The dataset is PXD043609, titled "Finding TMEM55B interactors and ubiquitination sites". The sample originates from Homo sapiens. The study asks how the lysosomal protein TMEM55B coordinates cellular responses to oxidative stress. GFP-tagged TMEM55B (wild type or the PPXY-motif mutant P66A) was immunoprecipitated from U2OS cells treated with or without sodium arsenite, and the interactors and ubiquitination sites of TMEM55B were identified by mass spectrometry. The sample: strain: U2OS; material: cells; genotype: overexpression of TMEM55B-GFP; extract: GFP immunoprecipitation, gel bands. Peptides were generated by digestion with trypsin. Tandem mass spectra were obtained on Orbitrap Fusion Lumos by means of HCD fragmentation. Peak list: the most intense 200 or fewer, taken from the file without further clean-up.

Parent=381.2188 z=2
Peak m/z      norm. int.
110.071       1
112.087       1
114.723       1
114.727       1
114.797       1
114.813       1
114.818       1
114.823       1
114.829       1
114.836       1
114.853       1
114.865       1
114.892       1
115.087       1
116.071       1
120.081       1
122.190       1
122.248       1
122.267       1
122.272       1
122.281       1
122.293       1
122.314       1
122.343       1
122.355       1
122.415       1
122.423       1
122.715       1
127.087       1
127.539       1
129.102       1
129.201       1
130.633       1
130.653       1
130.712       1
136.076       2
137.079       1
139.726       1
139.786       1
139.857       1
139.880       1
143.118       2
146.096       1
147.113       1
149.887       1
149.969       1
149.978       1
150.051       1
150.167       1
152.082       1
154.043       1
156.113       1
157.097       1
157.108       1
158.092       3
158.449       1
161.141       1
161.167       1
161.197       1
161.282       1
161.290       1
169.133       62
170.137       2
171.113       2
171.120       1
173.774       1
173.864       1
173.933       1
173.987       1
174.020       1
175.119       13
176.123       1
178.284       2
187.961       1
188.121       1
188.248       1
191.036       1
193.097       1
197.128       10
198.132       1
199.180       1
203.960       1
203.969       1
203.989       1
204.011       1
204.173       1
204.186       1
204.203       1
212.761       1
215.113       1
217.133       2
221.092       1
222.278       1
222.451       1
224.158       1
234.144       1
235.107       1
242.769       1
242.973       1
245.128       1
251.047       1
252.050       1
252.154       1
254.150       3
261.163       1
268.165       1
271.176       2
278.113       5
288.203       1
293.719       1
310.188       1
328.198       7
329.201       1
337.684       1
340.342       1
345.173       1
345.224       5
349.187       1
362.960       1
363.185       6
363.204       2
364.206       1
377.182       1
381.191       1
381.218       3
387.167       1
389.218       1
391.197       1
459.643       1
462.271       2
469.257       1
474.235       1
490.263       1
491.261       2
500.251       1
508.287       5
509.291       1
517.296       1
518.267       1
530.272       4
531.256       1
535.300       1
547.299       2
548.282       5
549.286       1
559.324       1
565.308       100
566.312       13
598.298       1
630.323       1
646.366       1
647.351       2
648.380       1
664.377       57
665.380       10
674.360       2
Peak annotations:
- R-NH3 immonium, 112.087
- int VG-CO, 129.102
- Y immonium, 136.076
- Y immonium M+1, 137.079
- int GI-CO, 143.118
- int VG, 157.097
- y1-H2O, 157.108
- y1-NH3, 158.092
- a2, 169.133
- a2 M+1, 170.137
- int GI, 171.113
- y1, 175.119
- y1 M+1, 176.123
- int GY-CO, 193.097
- b2, 197.128
- b2 M+1, 198.132
- int GY, 221.092
- b3, 254.150
- y2-NH3, 271.176
- int GYG, 278.113
- y2, 288.203
- y3-NH3, 328.198
- y3-NH3 M+1, 329.201
- y3, 345.224
- int VGYG, 377.182
- precursor 2+, 381.218
- int GYGI, 391.197
- b5, 474.235
- y4-NH3, 491.261
- y4, 508.287
- y4 M+1, 509.291
- y5-NH3, 548.282
- y5-NH3 M+1, 549.286
- y5, 565.308
- y5 M+1, 566.312
- y6-NH3, 647.351
- y6, 664.377
- y6 M+1, 665.380
Likeliest peptide: PVGYGIR (0.99)
Theoretical neutral mass: 760.4232 Da | Mass error: -0.2 ppm | Bond coverage: 6 of 6 | Measured neutral mass: 760.423 Da | Specificity: one end was not made by the enzyme